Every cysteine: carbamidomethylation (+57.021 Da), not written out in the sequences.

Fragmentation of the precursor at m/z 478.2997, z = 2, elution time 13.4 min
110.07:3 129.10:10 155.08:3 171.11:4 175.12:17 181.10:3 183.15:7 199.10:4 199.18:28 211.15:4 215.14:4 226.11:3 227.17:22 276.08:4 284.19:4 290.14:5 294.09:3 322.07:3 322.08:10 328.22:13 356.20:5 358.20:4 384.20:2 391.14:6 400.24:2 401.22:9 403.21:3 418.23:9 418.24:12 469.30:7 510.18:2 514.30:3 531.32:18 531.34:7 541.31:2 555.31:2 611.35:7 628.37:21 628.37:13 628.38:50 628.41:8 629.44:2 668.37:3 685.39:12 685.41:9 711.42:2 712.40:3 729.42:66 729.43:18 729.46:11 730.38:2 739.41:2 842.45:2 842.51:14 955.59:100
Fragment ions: 175.12 [y1]; 290.14 [y2]; 418.24 [y3]; 531.32 [y4]; 628.38 [y5]; 729.42 [y6]; 842.51 [y7]; 227.17 [b2]; 328.22 [b3]; 401.22 [y3-NH3]; 514.30 [y4-NH3]; 611.35 [y5-NH3]; 711.42 [y6-H2O]; 712.40 [y6-NH3]; 199.18 [a2]; 469.30 [precursor-H2O++]; 955.59 [precursor]; 183.15 [internal-PI-CO]; 211.15 [internal-PI]; 215.14 [internal-IT]
Best hit: IITPIKDR
Est. probability: 0.99
PTMs: none
Formula: C43H78N12O12
Mass error: -1.4 ppm
Matched intensity: 66%
Bond coverage: 7 of 7
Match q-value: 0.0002
Order taken from the database: none

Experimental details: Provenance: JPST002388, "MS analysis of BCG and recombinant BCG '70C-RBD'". Sample details: organism: Mycobacterium bovis BCG; medium: Sauton medium; extract: SDS-PAGE gel band, in-gel trypsin digest. Protease for the digest: trypsin. The peptides were measured on TripleTOF 5600.